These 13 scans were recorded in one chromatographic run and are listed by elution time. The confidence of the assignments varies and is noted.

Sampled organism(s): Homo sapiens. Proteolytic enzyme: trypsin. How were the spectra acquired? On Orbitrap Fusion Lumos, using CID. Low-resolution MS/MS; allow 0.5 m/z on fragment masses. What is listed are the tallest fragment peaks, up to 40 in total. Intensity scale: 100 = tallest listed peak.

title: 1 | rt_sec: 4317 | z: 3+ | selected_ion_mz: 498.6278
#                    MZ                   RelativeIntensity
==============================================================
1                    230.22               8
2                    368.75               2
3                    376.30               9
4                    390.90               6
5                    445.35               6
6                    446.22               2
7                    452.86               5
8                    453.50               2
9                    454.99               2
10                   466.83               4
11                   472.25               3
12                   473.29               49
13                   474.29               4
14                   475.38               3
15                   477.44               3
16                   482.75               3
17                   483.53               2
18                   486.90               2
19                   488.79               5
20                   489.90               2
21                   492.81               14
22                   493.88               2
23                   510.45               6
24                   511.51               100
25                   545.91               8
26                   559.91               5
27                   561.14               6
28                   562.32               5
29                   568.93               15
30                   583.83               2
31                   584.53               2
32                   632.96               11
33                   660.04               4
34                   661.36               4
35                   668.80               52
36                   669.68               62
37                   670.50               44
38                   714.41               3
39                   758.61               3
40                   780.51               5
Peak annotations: no ion series assigned
Top candidate: unassigned
Observed mass: 1492.862 Da

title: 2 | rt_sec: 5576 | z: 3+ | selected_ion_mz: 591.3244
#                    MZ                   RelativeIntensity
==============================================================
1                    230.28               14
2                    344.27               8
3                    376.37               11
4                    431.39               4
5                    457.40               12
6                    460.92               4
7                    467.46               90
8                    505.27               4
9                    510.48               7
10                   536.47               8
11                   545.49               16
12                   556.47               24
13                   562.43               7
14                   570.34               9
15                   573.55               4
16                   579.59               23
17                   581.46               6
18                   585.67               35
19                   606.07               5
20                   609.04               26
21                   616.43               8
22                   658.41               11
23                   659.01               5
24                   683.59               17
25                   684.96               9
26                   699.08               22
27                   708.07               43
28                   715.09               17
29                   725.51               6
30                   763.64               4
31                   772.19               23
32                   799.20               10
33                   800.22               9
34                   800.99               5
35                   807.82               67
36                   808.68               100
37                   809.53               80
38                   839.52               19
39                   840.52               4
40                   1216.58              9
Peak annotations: no ion series assigned
Top candidate: no reliable match
Observed mass: 1770.951 Da

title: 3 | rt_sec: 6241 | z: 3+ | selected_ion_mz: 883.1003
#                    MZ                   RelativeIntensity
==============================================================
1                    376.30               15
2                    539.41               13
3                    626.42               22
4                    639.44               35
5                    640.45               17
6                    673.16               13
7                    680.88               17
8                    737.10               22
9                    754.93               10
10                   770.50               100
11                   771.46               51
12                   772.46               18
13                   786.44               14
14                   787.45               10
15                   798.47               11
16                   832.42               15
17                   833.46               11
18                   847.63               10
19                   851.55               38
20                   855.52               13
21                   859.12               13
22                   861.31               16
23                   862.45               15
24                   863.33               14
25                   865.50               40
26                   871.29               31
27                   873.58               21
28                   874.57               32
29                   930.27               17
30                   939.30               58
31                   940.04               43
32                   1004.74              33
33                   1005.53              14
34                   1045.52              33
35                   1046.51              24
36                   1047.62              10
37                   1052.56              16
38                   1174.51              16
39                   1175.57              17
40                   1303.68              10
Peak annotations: {"y1 +K[TMT6plex]": 376.30, "y2 +Y": 539.41, "y3 +S": 626.42, "y4 +C[Carbamidomethyl]": 786.44, "y5 +S": 873.58, "y7 +DG": 1045.52, "y8 +E": 1174.51, "y10 2+ +GL": 673.16, "y15 2+": 939.30, "y16 2+ +M": 1004.74, "b4": 639.44, "b5 +M": 770.50, "b8 +PGQ": 1052.56, "b12 2+": 737.10, "b14 2+ +ED": 859.12, "y5-H2O": 855.52, "b4 13C": 640.45, "b5 13C": 771.46, "y7 13C": 1046.51}
Top candidate: [TMT6plex]-QPAIMPGQSYGLEDGSC[Carbamidomethyl]SYK[TMT6plex] selected as M+1
ID confidence: 35%
Could also be: [TMT6plex]-QPAIMPGQ[Deamidated]SYGLEDGSC[Carbamidomethyl]SYK[TMT6plex] (confidence 20%); [TMT6plex]-Q[Deamidated]PAIMPGQSYGLEDGSC[Carbamidomethyl]SYK[TMT6plex] (confidence 10%); something unlisted (confidence 35%)
Observed mass: 2646.279 Da (M+1 peak)

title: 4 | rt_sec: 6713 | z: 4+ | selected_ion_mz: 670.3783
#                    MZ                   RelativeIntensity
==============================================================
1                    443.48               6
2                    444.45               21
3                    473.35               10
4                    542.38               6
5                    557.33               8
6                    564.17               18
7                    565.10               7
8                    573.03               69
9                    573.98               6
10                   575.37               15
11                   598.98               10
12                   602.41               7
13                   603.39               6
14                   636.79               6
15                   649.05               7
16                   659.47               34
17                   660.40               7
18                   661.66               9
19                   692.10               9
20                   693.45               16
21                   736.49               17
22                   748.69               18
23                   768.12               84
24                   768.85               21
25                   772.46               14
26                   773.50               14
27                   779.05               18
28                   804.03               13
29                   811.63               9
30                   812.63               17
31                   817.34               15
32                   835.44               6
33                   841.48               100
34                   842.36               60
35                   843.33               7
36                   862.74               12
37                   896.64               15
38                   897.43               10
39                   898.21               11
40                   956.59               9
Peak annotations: {"y4 2+": 444.45, "y6 2+ +QE": 573.03, "y8 2+ +TD[Cation:Na]": 692.10, "y9 2+ +I": 748.69, "y10 3+ +Q": 542.38, "y11 3+ +V": 575.37, "y12 3+ +A": 598.98, "y15 3+ +GLL": 693.45, "y16 3+ +E": 736.49, "y18 3+ +AG": 779.05, "b4": 602.41, "b5 +G": 659.47, "b6 +L": 772.46, "b8 +LA": 956.59, "b11 2+ +VQI": 649.05, "b13 2+ +TD[Cation:Na]": 768.12, "b15 2+ +QE": 896.64, "y2 or b3": 473.35, "y10 2+ or y3-H2O": 812.63, "b5 13C": 660.40}
Top candidate: [TMT6plex]-DAGEGLLAVQITDQEGK[TMT6plex]PK[TMT6plex] with a sodium ion in place of a proton (+21.982 Da); the site is not settled
ID confidence: 90%
Protein match: Filamin-B (FLNB, O75369)
Position in protein: 1546-1564
Observed mass: 2677.484 Da

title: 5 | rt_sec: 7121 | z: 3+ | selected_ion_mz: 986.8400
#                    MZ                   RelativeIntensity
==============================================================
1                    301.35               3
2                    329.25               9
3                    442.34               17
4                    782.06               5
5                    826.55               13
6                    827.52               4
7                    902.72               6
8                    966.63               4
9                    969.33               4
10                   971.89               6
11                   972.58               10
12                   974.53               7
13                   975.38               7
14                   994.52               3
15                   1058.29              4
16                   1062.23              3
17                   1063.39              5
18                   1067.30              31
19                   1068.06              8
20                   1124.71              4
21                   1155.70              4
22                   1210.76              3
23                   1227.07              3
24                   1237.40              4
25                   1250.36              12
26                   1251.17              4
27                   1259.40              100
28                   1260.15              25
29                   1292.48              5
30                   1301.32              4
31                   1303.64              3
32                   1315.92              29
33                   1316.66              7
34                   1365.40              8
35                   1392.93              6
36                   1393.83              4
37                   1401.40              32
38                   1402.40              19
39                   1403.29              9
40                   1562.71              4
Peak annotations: no ion series assigned
Top candidate: no confident match
Observed mass: 2957.498 Da

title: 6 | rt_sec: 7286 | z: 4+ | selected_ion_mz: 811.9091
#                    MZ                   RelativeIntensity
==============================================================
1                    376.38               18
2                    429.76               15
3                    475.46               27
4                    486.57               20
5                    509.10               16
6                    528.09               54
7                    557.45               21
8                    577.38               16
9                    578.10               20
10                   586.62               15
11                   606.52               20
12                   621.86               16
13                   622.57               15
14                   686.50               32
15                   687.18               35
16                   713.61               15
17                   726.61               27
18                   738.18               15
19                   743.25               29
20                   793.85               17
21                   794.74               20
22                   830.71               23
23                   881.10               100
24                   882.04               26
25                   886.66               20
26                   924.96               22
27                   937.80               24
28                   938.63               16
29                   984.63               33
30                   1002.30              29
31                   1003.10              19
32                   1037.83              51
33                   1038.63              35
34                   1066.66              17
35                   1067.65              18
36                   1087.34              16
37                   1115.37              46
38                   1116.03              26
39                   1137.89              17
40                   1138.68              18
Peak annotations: {"y1 +K[TMT6plex]": 376.38, "y2 +V": 475.46, "y3 +M": 606.52, "y12 2+": 830.71, "y13 2+ +T": 881.10, "y14 2+ +I": 937.80, "y15 2+ +E": 1002.30, "y16 2+ +A": 1037.83, "y17 2+ +V": 1087.34, "y18 2+ +T": 1137.89, "b5 2+": 429.76, "b8 2+ +LTV": 586.62, "b9 2+ +A": 621.86, "b10 2+ +E": 686.50, "b11 2+ +I": 743.25, "b12 2+ +T": 793.85, "b17 2+": 1115.37}
Top candidate: [TMT6plex]-AYHEQLTVAEITNAC[Carbamidomethyl]FEPANQMVK[TMT6plex] and a sodium ion in place of a proton (+21.982 Da), position not fixed by the fragments
ID confidence: 90%
Protein match: Tubulin alpha-1C chain (TUBA1C, Q9BQE3)
Position in protein: 281-304
Observed mass: 3243.607 Da

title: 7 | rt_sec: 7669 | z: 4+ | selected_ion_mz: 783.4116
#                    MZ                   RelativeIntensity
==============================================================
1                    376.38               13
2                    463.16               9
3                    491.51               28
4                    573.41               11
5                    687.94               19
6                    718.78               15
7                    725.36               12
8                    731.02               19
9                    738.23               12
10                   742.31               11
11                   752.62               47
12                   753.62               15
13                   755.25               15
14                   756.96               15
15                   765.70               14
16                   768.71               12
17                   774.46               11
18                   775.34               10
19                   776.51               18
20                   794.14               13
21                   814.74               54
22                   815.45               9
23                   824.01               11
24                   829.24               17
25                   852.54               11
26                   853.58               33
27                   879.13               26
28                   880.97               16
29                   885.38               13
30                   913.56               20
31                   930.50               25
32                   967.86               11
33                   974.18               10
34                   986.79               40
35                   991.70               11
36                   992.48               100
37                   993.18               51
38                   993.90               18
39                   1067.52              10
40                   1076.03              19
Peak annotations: {"y1 +K[TMT6plex]": 376.38, "y2 +S": 463.16, "y13 2+": 814.74, "y14 2+ +E": 879.13, "y16 2+ +SE": 986.79, "y21 3+": 853.58, "b3 +[TMT6plex]-LTE": 573.41, "b10 2+": 687.94, "b11 2+ +E": 752.62}
Top candidate: [TMT6plex]-LTESINRDSEEPFSSVEIQAALSK[TMT6plex] + a sodium ion in place of a proton (+21.982 Da) (site open)
ID confidence: 40%
Could also be: something unlisted (confidence 60%)
Observed mass: 3129.617 Da

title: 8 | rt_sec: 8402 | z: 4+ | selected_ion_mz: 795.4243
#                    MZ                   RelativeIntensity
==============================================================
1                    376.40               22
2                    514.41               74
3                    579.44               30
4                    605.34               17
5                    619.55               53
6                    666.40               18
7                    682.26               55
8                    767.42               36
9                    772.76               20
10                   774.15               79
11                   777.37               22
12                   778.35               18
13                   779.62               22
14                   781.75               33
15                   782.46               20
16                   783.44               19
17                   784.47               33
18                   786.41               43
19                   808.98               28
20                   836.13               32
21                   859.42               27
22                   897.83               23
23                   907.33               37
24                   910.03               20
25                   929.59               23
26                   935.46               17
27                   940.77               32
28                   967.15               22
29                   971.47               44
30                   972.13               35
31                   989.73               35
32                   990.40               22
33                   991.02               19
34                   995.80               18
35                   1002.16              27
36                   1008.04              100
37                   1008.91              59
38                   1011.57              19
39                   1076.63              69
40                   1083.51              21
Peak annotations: {"y8": 859.42, "y10 2+ +FE[Cation:Na]": 579.44, "y14 2+": 808.98, "y17 2+ +PVE": 971.47, "y19 2+ +PI": 1076.63, "y22 3+ +PLK[TMT6plex]": 907.33, "b5 2+": 514.41, "b7 2+ +PI": 619.55, "b10 2+ +PVE": 782.46, "b14 2+": 1011.57}
Top candidate: [TMT6plex]-ETPLK[TMT6plex]PIPVEALC[Carbamidomethyl]DFEGEQGLISR plus a sodium ion in place of a proton (+21.982 Da), site not determined
ID confidence: 40%
Could also be: something unlisted (confidence 60%)
Observed mass: 3177.668 Da

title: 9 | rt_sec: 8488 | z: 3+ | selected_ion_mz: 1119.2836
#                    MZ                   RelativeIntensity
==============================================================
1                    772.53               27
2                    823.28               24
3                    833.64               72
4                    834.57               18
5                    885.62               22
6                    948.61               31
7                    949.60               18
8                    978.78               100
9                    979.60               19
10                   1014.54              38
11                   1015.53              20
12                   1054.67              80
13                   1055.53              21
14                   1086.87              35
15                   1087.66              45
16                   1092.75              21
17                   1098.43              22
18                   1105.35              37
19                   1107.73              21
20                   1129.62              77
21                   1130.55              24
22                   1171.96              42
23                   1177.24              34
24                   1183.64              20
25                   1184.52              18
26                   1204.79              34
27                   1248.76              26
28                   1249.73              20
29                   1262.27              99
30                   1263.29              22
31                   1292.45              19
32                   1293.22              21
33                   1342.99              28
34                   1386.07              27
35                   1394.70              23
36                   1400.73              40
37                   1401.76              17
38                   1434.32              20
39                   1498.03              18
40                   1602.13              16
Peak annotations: {"y6": 833.64, "y7 +D": 948.61, "y14 2+": 823.28, "y17 2+ +IVV": 978.78, "y21 2+": 1171.96, "y25 2+": 1386.07, "b5": 772.53, "b6 +L": 885.62, "b7 +E": 1014.54, "b8 +N[Deamidated]": 1129.62, "b11 +GVD": 1400.73, "b21 2+": 1204.79, "b22 2+ +D": 1262.27, "y6 13C": 834.57, "y7 13C": 949.60, "b7 13C": 1015.53, "b8 13C": 1130.55, "b11 13C": 1401.76}
Top candidate: [TMT6plex]-DQLSVLEN[Deamidated]GVDIVVGTPGRLDDLVSTGK[TMT6plex]
ID confidence: 85%
Could also be: something unlisted (confidence 15%)
Molecular formula: C140[13C]8H249N35[15N]2O50
Monoisotopic mass: 3354.8288 Da
Precursor error: +0.0 ppm
Explained intensity: 55%
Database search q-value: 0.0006
Protein match: ATP-dependent RNA helicase DDX1 (DDX1, Q92499)
Position in protein: 331-358
Observed mass: 3354.829 Da

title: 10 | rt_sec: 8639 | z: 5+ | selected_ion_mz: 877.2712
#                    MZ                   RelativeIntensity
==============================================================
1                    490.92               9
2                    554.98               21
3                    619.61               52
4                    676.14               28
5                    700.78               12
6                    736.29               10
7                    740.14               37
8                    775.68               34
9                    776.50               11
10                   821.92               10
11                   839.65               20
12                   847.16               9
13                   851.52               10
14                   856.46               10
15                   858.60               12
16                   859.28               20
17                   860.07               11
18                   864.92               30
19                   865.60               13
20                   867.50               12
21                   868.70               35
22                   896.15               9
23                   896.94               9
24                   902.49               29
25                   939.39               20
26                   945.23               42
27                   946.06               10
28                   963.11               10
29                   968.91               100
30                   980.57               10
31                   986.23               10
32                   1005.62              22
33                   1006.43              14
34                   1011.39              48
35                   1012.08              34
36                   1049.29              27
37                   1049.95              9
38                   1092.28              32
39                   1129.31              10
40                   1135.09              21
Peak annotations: {"y8": 856.46, "y18 3+": 736.29, "y20 3+ +EQ": 821.92, "y22 3+ +IQ": 902.49, "y23 3+ +Q": 945.23, "y24 3+ +A": 968.91, "y25 3+ +Q": 1011.39, "y27 3+ +EL": 1092.28, "b5": 867.50, "b6 +I": 980.57, "b6 2+": 490.92, "b7 2+ +Q": 554.98, "b8 2+ +E": 619.61, "b9 2+ +L": 676.14, "b10 2+ +Q": 740.14, "b11 2+ +A": 775.68, "b13 2+ +QI": 896.15, "y21 3+ or y14 2+": 864.92}
Top candidate: [TMT6plex]-LHEEEIQELQAQIQEQHVQIDVDVSK[TMT6plex]PDLTAALR selected as M+1
ID confidence: 30%
Could also be: [TMT6plex]-LHEEEIQELQAQIQEQHVQ[Deamidated]IDVDVSK[TMT6plex]PDLTAALR (confidence 15%); [TMT6plex]-LHEEEIQELQAQIQEQ[Deamidated]HVQIDVDVSK[TMT6plex]PDLTAALR (confidence 10%); [TMT6plex]-LHEEEIQELQAQIQ[Deamidated]EQHVQIDVDVSK[TMT6plex]PDLTAALR (confidence 10%); something unlisted (confidence 35%)
Observed mass: 4381.320 Da (M+1 peak)

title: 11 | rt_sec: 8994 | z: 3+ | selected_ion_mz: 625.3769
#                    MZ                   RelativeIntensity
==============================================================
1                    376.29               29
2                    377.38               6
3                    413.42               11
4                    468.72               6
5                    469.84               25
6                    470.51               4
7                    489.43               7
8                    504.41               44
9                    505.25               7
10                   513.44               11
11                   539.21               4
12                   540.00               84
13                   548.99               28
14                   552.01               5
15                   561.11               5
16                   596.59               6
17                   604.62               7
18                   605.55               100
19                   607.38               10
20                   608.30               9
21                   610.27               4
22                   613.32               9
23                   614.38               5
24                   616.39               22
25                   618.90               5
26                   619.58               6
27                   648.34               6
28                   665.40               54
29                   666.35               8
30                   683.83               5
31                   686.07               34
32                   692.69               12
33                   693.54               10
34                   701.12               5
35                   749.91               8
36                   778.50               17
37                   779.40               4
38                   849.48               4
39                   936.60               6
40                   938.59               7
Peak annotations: {"y1 +K[TMT6plex]": 376.29, "y3 +C[Carbamidomethyl]Q[Deamidated]": 665.40, "y4 +L": 778.50, "y5 +A": 849.48, "y6 +S": 936.60, "y6 2+": 468.72, "b6 2+": 413.42, "b7 +I": 938.59, "b7 2+": 469.84, "b8 2+ +S": 513.44, "b9 2+ +A": 548.99, "b10 2+ +L": 605.55, "b12 2+ +C[Carbamidomethyl]Q[Deamidated]": 749.91, "y3-NH3": 648.34, "b8-H2O 2+": 504.41, "b9-H2O 2+": 540.00, "y1 13C": 377.38, "y3 13C": 666.35, "y4 13C": 779.40}
Top candidate: [TMT6plex]-VVVVQAISALC[Carbamidomethyl]Q[Deamidated]K[TMT6plex]
ID confidence: 99%
Molecular formula: C78[13C]8H150N18[15N]2O23S
Monoisotopic mass: 1873.1113 Da
Precursor error: -1.3 ppm
Explained intensity: 72%
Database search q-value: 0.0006
Observed mass: 1873.109 Da

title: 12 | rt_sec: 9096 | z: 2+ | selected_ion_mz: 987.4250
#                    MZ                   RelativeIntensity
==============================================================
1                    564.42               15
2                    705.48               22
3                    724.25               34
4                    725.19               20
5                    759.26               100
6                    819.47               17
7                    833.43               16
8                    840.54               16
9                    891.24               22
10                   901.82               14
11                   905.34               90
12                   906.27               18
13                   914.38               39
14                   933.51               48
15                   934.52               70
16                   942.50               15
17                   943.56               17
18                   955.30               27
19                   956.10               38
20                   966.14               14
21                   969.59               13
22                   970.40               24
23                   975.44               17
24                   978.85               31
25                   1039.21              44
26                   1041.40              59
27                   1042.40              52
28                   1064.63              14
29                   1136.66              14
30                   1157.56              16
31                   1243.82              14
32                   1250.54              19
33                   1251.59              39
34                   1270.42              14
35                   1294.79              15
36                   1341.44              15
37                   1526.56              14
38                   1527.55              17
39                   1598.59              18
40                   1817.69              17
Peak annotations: {"y5": 724.25, "y8 +MAD": 1041.40, "y12": 1526.56, "b4": 705.48, "b6 +ID": 933.51, "b7 +M": 1064.63, "b9 +AD": 1250.54, "parent-H2O 2+": 978.85, "y5 13C": 725.19}
Top candidate: [TMT6plex]-FAWAIDMADEDYEF with a sodium ion in place of a proton (+21.982 Da); the site is not settled
ID confidence: 40%
Could also be: something unlisted (confidence 60%)
Observed mass: 1972.835 Da

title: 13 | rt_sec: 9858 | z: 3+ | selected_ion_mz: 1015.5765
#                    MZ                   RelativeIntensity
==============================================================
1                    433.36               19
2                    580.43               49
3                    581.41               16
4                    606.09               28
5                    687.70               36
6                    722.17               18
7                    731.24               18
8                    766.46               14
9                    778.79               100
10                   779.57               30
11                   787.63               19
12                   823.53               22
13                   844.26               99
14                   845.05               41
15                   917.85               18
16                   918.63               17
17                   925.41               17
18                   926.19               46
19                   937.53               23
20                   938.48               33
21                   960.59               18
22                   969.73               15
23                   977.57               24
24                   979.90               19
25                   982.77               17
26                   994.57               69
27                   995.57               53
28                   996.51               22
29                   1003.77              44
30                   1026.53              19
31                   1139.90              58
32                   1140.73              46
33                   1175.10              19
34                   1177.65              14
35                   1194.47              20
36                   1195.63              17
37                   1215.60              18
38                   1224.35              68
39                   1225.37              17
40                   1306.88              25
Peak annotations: {"y2 +GK[TMT6plex]": 433.36, "y3 +F": 580.43, "y5 +SV": 766.46, "y6 +G": 823.53, "y7 +N[Deamidated]": 938.48, "y8 +G": 995.57, "y15 2+": 917.85, "b9": 1026.53, "b11 2+ +IA": 606.09, "b13 2+ +YS": 731.24, "b14 2+ +L": 787.63, "b15 2+ +L": 844.26, "b24 2+": 1306.88, "y8-H2O": 977.57, "y10-H2O": 1177.65, "b13-H2O 2+": 722.17, "b14-H2O 2+": 778.79, "b23-H2O 2+": 1224.35, "b21 2+ or b10": 1139.90, "y3 13C": 581.41, "y8 13C": 996.51}
Top candidate: [TMT6plex]-VLVTGAAGQIAYSLLYSIGN[Deamidated]GSVFGK[TMT6plex]
ID confidence: 65%
Could also be: [TMT6plex]-VLVTGAAGQ[Deamidated]IAYSLLYSIGNGSVFGK[TMT6plex] (confidence 10%); [TMT6plex]-VLVTGAAGQIAYSLLYSIGNGSVFGK[TMT6plex] selected as M+1 (confidence 10%); something unlisted (confidence 15%)
Protein match: Malate dehydrogenase, cytoplasmic (MDH1, P40925)
Position in protein: 7-32
Observed mass: 3043.708 Da